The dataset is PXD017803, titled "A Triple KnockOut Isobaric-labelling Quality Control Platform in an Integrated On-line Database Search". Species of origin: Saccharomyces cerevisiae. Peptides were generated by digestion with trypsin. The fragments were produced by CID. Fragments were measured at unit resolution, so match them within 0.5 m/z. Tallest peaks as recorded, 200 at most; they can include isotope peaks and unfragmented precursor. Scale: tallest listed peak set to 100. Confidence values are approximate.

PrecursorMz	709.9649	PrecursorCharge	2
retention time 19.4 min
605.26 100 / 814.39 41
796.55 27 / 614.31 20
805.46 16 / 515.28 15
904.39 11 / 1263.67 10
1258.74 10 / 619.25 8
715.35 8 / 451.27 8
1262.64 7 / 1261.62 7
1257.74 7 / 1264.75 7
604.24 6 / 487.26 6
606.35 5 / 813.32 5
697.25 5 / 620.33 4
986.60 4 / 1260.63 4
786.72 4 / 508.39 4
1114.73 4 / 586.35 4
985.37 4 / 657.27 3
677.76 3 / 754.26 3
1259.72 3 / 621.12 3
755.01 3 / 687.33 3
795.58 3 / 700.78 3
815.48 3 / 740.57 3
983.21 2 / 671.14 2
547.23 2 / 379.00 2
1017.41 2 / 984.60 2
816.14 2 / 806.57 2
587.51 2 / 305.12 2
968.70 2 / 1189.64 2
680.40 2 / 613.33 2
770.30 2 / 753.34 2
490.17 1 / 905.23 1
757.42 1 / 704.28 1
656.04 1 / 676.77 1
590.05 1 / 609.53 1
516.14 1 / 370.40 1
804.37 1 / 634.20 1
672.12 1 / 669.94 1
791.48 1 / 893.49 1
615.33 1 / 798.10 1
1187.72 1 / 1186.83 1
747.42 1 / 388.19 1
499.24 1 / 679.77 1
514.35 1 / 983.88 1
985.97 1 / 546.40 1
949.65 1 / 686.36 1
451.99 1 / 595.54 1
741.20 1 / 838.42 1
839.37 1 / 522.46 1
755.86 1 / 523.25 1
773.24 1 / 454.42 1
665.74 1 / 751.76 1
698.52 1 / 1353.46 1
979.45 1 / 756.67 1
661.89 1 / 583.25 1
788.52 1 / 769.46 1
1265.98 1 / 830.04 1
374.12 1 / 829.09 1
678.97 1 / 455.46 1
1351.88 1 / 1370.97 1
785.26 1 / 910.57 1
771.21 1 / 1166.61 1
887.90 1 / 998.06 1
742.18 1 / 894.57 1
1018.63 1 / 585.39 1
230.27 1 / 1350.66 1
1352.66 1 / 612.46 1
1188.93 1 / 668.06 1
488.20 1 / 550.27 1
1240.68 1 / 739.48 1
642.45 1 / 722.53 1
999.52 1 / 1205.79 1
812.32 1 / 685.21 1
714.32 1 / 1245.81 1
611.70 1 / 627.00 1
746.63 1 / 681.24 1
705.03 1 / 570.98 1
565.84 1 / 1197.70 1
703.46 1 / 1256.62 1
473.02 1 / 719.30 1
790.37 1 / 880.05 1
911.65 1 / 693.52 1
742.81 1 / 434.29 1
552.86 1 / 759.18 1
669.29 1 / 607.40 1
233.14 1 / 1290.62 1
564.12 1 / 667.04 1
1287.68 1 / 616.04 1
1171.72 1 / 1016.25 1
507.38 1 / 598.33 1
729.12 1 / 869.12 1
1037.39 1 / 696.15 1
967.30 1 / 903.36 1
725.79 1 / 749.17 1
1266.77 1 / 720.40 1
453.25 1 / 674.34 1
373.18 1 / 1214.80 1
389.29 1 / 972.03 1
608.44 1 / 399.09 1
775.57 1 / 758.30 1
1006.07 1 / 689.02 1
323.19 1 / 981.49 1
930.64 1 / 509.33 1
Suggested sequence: (+304.21)-PIVTVPGK(+304.21) (confident)
Modifications: an iTRAQ 8-plex tag on the N-terminus and an iTRAQ 8-plex tag on K8
Precursor error: +2.4 ppm
Protein's organism: Saccharomyces cerevisiae
Precursor neutral mass: 1417.915 Da
Order not fixed by the main ion series: P1-I2
Identified fragments:
- y1, 451.27
- y2, 508.39
- y3, 605.26
- y5, 805.46
- y6, 904.39
- b2, 515.28
- b3, 614.31
- b4, 715.35
- b5, 814.39
- b5-H2O, 796.55
- a2, 487.26
- a3, 586.35
- y2 isotope, 509.33
- b2 isotope, 516.14
- y3 isotope, 606.35
- b3 isotope, 615.33
- y5 isotope, 806.57
- b5 isotope, 815.48
- y6 isotope, 905.23